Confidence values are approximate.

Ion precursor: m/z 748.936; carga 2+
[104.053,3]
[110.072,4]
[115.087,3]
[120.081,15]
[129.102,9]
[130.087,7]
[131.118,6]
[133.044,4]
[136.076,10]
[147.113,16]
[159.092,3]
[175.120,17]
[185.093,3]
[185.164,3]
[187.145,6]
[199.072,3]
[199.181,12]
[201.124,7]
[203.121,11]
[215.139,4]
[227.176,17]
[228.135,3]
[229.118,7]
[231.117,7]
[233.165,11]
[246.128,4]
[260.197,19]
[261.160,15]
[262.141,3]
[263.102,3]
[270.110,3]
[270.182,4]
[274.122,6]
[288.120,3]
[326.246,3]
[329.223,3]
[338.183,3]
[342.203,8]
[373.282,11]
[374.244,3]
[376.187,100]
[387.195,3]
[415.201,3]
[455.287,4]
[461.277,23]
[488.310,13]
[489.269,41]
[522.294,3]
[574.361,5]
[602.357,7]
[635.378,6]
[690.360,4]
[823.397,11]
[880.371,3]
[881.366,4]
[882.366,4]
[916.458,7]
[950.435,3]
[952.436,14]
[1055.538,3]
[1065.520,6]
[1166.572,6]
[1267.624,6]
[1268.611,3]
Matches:
#1 LLVVRPEMPSSLR	65%
Observed mass: 1495.857 Da
Fragment assignments:
[104.053,3] imm(M)
[110.072,4] unassigned
[115.087,3] unassigned
[120.081,15] unassigned
[129.102,9] unassigned
[130.087,7] unassigned
[131.118,6] unassigned
[133.044,4] unassigned
[136.076,10] unassigned
[147.113,16] unassigned
[159.092,3] unassigned
[175.120,17] y1
[185.093,3] unassigned
[185.164,3] unassigned
[187.145,6] unassigned
[199.072,3] unassigned
[199.181,12] a2
[201.124,7] unassigned
[203.121,11] unassigned
[215.139,4] unassigned
[227.176,17] b2
[228.135,3] unassigned
[229.118,7] unassigned
[231.117,7] unassigned
[233.165,11] unassigned
[246.128,4] unassigned
[260.197,19] unassigned
[261.160,15] unassigned
[262.141,3] unassigned
[263.102,3] unassigned
[270.110,3] unassigned
[270.182,4] unassigned
[274.122,6] unassigned
[288.120,3] unassigned
[326.246,3] b3
[329.223,3] unassigned
[338.183,3] unassigned
[342.203,8] unassigned
[373.282,11] unassigned
[374.244,3] unassigned
[376.187,100] unassigned
[387.195,3] unassigned
[415.201,3] unassigned
[455.287,4] unassigned
[461.277,23] unassigned
[488.310,13] unassigned
[489.269,41] unassigned
[522.294,3] unassigned
[574.361,5] unassigned
[602.357,7] unassigned
[635.378,6] unassigned
[690.360,4] y6
[823.397,11] unassigned
[880.371,3] unassigned
[881.366,4] unassigned
[882.366,4] unassigned
[916.458,7] y8
[950.435,3] unassigned
[952.436,14] unassigned
[1055.538,3] y9-NH3
[1065.520,6] unassigned
[1166.572,6] unassigned
[1267.624,6] unassigned
[1268.611,3] unassigned

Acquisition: Proteins were subjected to digestion with trypsin. Which fragmentation method? HCD.